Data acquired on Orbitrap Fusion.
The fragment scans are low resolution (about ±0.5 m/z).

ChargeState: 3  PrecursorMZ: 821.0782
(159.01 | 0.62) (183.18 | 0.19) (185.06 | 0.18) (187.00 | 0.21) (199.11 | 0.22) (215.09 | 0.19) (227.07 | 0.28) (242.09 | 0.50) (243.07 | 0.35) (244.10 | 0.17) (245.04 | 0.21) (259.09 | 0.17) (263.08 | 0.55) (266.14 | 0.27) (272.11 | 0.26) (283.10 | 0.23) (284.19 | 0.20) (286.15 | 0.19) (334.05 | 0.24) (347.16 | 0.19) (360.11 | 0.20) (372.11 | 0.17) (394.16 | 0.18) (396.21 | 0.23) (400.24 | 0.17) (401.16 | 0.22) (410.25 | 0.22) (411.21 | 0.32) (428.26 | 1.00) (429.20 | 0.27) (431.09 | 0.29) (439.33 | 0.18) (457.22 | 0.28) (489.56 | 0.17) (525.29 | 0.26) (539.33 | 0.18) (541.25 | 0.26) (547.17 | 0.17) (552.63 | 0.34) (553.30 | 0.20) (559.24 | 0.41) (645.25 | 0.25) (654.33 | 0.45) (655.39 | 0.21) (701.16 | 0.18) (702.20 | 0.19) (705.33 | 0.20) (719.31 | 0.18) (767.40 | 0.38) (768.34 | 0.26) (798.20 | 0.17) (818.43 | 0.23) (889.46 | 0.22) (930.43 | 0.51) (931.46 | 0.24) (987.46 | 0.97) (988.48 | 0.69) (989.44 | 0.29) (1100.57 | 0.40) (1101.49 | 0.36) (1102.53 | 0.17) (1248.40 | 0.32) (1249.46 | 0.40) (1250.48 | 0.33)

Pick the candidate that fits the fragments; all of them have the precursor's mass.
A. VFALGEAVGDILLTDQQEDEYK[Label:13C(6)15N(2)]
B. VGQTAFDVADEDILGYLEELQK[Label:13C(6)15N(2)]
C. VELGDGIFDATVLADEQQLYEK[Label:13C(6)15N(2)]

Option B. Match counts for b and y ions: 3 for A, 15 for B and 2 for C.

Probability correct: 99%
Peak identities: y4++ (263.08), y2-NH3+ (266.14), y2+ (283.10), y3+ (396.21), b5+ (457.22), y4+ (525.29), y5+ (654.33), y5+ 13C (655.39), b7+ (719.31), y6+ (767.40), b8+ (818.43), b9+ (889.46), y7+ (930.43), y7+ 13C (931.46), y8+ (987.46), y8+ 13C (988.48), y9+ (1100.57), b12+ (1248.40)